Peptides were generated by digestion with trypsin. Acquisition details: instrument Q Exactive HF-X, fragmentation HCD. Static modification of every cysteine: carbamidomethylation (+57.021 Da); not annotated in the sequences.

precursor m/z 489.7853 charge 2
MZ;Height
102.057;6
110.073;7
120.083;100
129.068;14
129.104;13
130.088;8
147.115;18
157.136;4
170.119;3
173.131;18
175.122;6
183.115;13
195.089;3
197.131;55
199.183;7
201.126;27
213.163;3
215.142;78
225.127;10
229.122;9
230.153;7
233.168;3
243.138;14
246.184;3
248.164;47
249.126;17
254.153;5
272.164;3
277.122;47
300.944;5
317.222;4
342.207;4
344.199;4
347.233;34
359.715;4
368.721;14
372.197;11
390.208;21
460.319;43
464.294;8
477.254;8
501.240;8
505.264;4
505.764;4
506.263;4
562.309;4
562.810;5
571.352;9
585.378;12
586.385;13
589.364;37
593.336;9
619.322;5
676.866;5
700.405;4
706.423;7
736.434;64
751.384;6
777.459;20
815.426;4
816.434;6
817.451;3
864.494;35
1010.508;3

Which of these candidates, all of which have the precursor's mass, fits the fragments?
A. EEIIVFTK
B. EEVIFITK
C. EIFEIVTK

Answer: C
Matches (b and y ions) = 2 for A, 2 for B and 9 for C.

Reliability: very high, 99%
Ion assignments: 102.057 a_1 | 120.083 F immonium | 129.104 y_1-H2O | 130.088 y_1-NH3 | 147.115 y_1 | 213.163 int. IV | 215.142 a_2 | 225.127 b_2-H2O | 230.153 y_2-H2O | 243.138 b_2 | 248.164 y_2 | 249.126 int. FE-CO | 277.122 int. FE | 342.207 int. EIV | 347.233 y_3 | 359.715 y_6-H2O 2+ | 368.721 y_6 2+ | 372.197 b_3-H2O | 390.208 b_3 | 460.319 y_4 | 501.240 b_4-H2O | 571.352 y_5-H2O | 589.364 y_5 | 736.434 y_6
Looks chimeric with: ISAIEFAVK, charge 2, m/z 489.29; its peaks: 201.126 b_2 | 246.184 y_2 | 272.164 b_3 | 317.222 y_3 | 464.294 y_4 | 593.336 y_5 | 706.423 y_6 | 777.459 y_7 | 864.494 y_8